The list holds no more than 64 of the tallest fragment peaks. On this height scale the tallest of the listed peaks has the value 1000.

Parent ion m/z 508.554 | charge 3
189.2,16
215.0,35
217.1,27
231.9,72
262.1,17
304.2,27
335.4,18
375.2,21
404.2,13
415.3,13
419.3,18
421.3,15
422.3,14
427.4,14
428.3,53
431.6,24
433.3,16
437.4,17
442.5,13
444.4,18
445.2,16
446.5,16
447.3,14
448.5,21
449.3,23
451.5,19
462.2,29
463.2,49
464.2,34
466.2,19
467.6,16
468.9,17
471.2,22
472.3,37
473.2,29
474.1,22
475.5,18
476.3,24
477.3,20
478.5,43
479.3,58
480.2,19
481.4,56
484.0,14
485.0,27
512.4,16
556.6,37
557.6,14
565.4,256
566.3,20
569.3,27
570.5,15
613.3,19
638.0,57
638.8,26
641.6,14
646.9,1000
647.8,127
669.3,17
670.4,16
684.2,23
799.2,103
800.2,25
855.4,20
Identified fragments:
b2	231.9
y3	375.2
y10^2+	565.4
y5	569.3
y11^2+	646.9
Suggested sequence: AC[Carbamidomethyl]YNC[Carbamidomethyl]GQTGHISR, probability 99%
Mods: carbamidomethylation on C2 and carbamidomethylation on C5
Matched intensity: 47%
Backbone bonds with an ion: 4 of 12
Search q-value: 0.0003
Protein's organism: Trypanosoma cruzi

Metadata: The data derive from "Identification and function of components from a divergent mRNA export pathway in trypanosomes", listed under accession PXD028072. Source species: Trypanosoma cruzi Dm28c. Sample conditions: strain: Dm28c; treatment: pull-down bait TcSub2. Digested with trypsin. The instrument in this experiment was LTQ Orbitrap XL ETD. Fragment m/z values are accurate only to about 0.5.